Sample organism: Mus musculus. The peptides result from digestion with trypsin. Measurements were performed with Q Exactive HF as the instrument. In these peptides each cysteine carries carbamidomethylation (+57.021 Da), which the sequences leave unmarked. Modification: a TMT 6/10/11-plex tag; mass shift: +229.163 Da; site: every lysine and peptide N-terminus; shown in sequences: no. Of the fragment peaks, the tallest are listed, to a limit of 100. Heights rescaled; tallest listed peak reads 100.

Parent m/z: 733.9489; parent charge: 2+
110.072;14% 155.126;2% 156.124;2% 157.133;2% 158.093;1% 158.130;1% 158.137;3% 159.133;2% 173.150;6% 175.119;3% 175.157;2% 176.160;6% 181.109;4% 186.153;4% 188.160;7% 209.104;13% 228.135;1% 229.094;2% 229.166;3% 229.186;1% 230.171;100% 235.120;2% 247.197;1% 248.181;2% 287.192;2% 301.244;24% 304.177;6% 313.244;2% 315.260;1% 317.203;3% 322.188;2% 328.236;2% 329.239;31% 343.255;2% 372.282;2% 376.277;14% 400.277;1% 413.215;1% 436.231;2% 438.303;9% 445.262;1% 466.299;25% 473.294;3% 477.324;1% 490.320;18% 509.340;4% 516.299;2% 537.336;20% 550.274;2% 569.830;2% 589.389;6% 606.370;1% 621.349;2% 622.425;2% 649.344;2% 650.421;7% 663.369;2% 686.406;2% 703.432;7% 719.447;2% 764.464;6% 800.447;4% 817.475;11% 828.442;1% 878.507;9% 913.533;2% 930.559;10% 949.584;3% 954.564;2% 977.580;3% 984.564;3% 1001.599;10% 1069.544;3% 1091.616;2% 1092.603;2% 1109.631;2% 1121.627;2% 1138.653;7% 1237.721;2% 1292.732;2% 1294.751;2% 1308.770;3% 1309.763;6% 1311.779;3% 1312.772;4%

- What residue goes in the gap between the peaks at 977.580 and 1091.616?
  The two peaks differ by 114.036; this matches asparagine (N), residue mass 114.043.

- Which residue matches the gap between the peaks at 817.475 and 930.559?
  It works out to 113.084, which fits leucine or isoleucine (L/I) (residue mass 113.084).

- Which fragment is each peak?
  [(110.072, "immonium H"), (181.109, "internal HA-CO"), (209.104, "internal HA"), (228.135, "internal LN"), (229.094, "internal NN"), (230.171, "cleaved tag"), (301.244, "a1"), (322.188, "internal HAL"), (329.239, "b1"), (376.277, "y1"), (413.215, "internal ALNN"), (436.231, "internal HALN"), (438.303, "a2"), (466.299, "b2"), (473.294, "y2-NH3"), (490.320, "y2"), (509.340, "a3"), (537.336, "b3"), (569.830, "y8(2+)"), (589.389, "y3"), (622.425, "a4"), (650.421, "b4"), (686.406, "y4-NH3"), (703.432, "y4"), (764.464, "b5"), (800.447, "y5-NH3"), (817.475, "y5"), (878.507, "b6"), (913.533, "y6-NH3"), (930.559, "y6"), (949.584, "a7"), (977.580, "b7"), (984.564, "y7-NH3"), (1001.599, "y7"), (1091.616, "b8"), (1121.627, "y8-NH3"), (1138.653, "y8")]

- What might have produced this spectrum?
  VHALNNVNK
Probability correct: 99%
Lower-ranked matches: none in contention

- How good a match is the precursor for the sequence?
  The computed m/z is 733.9458; the error is therefore +4.2 ppm.